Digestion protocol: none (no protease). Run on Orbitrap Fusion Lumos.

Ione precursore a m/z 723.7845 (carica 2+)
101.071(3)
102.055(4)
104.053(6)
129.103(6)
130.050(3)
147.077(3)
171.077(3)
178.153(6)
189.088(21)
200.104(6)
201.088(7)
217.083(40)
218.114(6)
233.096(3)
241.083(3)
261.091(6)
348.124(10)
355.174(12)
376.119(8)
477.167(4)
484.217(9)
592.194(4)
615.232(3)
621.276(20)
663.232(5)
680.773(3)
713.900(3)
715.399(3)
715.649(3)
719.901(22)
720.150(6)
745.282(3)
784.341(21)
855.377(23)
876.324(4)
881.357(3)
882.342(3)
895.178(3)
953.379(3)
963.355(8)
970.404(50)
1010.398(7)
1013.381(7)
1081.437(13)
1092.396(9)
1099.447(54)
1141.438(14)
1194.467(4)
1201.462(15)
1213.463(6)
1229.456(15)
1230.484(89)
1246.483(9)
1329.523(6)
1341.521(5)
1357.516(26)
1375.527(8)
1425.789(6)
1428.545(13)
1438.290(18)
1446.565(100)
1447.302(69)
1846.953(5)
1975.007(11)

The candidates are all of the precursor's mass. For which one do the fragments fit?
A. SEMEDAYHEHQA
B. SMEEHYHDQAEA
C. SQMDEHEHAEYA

A

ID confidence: very strong
Marked peaks: imm. Q = 101.071 | imm. E = 102.055 | imm. M = 104.053 | a(2) = 189.088 | y(2)-H2O = 200.104 | y(2)-NH3 = 201.088 | b(2) = 217.083 | y(2) = 218.114 | int(EM-CO) = 233.096 | int(EM) = 261.091 | b(3) = 348.124 | y(3) = 355.174 | int(MED) = 376.119 | b(4) = 477.167 | y(4) = 484.217 | b(5) = 592.194 | b(10)^2+ = 615.232 | y(5) = 621.276 | b(6) = 663.232 | y(6) = 784.341 | y(7) = 855.377 | y(8)-NH3 = 953.379 | b(8) = 963.355 | y(8) = 970.404 | y(9)-H2O = 1081.437 | b(9) = 1092.396 | y(9) = 1099.447 | a(10) = 1201.462 | y(10)-NH3 = 1213.463 | b(10) = 1229.456 | y(10) = 1230.484 | a(11) = 1329.523 | y(11)-H2O = 1341.521 | b(11) = 1357.516 | prec = 1446.565